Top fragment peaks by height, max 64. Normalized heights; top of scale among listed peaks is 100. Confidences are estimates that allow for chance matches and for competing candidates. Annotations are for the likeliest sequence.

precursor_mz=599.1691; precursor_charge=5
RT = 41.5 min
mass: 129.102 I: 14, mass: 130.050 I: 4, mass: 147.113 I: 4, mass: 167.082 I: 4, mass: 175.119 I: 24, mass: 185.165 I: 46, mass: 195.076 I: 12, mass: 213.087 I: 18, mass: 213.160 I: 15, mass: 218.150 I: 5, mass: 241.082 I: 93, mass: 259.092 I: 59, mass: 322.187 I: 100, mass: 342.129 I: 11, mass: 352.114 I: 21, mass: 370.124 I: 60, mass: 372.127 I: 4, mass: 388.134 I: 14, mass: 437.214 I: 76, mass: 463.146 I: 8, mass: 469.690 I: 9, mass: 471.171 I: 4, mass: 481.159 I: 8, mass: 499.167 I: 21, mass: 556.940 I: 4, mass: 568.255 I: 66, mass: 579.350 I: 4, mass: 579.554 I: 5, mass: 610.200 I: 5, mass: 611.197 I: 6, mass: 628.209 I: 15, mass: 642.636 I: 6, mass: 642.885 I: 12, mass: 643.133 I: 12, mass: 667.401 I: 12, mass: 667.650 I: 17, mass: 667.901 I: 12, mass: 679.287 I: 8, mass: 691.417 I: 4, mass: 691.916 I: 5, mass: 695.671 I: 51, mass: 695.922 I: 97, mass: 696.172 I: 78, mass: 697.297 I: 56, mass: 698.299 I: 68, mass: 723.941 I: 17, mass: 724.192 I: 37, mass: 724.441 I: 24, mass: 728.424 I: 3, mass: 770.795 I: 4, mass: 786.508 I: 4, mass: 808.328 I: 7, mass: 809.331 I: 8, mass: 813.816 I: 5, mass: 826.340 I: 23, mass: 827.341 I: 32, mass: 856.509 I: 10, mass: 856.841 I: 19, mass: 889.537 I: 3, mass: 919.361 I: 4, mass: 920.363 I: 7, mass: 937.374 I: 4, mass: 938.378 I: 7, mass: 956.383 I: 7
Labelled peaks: 147.113 (y1 +K), 218.150 (y2 +A), 786.508 (y7), 770.795 (y20^3), 813.816 (y21^3 +E), 856.509 (y22^3 +K), 889.537 (y23^3 +V), 213.160 (b2 +VI), 129.102 (y1-H2O), 185.165 (a2), 856.841 (y22^3 isotope)
Interpretation: VILVKEKATGRYYAMKILKKEVIVAK
Confidence in the match: fairly high, 90%
Modified residues: none; Formula: C140H243N35O34S; Theoretical neutral mass: 2990.8082 Da; Mass error: +0.3 ppm; Share of listed intensity explained: 9%; Bond coverage: 8 of 25; Species: Homo sapiens; Neutral mass: 2990.809 Da; Order not fixed by the main ion series: V1-I2, K7-K19, K20-V24

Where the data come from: The sample analysed here came from Homo sapiens. The digest was prepared with trypsin. Acquired with HCD fragmentation.